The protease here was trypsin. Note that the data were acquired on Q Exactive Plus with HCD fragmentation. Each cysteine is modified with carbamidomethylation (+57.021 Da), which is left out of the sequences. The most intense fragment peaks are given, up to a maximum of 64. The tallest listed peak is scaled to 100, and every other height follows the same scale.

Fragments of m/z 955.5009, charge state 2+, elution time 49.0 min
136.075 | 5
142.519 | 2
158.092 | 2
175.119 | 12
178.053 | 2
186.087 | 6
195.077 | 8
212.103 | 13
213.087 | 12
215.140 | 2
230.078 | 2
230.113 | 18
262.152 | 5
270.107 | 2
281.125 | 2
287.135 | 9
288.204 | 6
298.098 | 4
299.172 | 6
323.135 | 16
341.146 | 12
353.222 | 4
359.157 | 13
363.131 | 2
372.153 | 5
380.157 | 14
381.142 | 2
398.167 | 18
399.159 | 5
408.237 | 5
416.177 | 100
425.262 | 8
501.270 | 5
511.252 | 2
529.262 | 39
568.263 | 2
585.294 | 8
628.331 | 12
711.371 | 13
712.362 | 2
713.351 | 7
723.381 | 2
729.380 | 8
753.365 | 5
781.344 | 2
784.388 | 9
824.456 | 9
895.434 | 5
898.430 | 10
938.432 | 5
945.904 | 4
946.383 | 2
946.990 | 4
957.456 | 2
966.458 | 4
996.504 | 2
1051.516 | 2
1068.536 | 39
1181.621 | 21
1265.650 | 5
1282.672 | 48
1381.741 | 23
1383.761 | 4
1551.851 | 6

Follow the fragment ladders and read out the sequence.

A precursor at m/z 955.5009 with charge 2+ means a neutral mass of 1908.987 Da.

Take water plus a proton (19.018) as the start and read the y series from the C-terminus:
y1 175.119: +156.101 = R
y2 288.204: +113.085 = L/I
y3 425.262: +137.058 = H
y4 585.294: +160.032 = C(+57.02)
y5 713.351: +128.057 = Q
y6 784.388: +71.037 = A
y7 898.430: +114.042 = N
y9 1068.536: +170.106 = a gap consistent with A + V, or G + L/I
y10 1181.621: +113.085 = L/I
y11 1282.672: +101.051 = T
y12 1381.741: +99.069 = V
y14 1551.851: +170.110 = a gap consistent with A + V, or G + L/I
MH+ - last y ion: 358.14 = an unread stretch

Reading from the N-terminal end, the b series starts at a proton (1.007):
b? 359.157: +358.150 = an unread stretch
b? 416.177: +57.020 = G
b? 529.262: +113.085 = L/I
b? 628.331: +99.069 = V
b? 729.380: +101.049 = T

Together the steps give [gap 358.150]GLVTL[gap 170.106]NAQCHLR, with each open stretch written as its mass. L = Leu or Ile.

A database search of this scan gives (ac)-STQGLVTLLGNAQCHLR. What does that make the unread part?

Gap 358.150 -> (ac)-STQ (358.149)
Gap 170.106 -> LG (170.106)
Peptide mass: 1908.984 Da (calculated).

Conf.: 0.99
Marked peaks: y1-NH3 at 158.092; y1 at 175.119; internal QG at 186.087; internal TQ-H2O at 212.103; b2-H2O at 213.087; internal TL at 215.140; internal TQ at 230.113; internal TQG at 287.135; y2 at 288.204; internal CH at 298.098; internal QGL at 299.172; b3-H2O at 341.146; b3 at 359.157; b4-H2O at 398.167; y3-NH3 at 408.237; b4 at 416.177; y3 at 425.262; a5 at 501.270; b5-H2O at 511.252; b5 at 529.262; y4-NH3 at 568.263; y4 at 585.294; b6 at 628.331; b7-H2O at 711.371; y5 at 713.351; b7 at 729.380; y6 at 784.388; b8-H2O at 824.456; y7 at 898.430; y8-NH3 at 938.432; precursor-NH3²⁺ at 946.990; y9-NH3 at 1051.516; y9 at 1068.536; y10 at 1181.621; y11-NH3 at 1265.650; y11 at 1282.672; y12 at 1381.741; y14 at 1551.851